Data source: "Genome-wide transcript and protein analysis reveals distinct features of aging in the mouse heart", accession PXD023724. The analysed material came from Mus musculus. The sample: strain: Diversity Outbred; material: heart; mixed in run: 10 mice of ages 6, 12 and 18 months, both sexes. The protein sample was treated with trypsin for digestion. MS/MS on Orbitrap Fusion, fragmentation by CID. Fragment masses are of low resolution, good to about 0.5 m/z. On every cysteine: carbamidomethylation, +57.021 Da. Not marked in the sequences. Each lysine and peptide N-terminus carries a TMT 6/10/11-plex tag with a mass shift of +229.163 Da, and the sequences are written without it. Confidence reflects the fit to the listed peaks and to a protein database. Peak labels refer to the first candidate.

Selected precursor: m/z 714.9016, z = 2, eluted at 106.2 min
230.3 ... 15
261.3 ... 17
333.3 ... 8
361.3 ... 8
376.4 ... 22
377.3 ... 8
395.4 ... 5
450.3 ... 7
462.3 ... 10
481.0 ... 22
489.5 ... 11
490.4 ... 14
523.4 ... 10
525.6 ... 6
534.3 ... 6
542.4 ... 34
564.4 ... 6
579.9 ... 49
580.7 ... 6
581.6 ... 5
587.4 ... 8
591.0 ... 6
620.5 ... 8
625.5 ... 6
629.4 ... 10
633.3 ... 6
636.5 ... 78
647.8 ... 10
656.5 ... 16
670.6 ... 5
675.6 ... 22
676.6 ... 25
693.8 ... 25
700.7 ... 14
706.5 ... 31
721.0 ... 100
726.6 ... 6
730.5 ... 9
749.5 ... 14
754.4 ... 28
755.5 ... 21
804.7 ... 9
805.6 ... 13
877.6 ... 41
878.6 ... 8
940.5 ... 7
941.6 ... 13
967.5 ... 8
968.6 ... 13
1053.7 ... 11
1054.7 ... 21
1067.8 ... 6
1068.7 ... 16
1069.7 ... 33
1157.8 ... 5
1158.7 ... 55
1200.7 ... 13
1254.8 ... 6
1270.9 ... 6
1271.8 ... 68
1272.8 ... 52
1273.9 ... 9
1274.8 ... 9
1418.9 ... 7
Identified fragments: y1 = 376.4; y2 = 489.5; y3 = 675.6; y4 = 804.7; y5 = 967.5; y6 = 1068.7; b1 = 361.3; b2 = 462.3; b3 = 625.5; b4 = 754.4; b5 = 940.5; b6 = 1053.7; a1 = 333.3; a4 = 726.6
Proposed sequence: MTYEWLK (confidence 80%)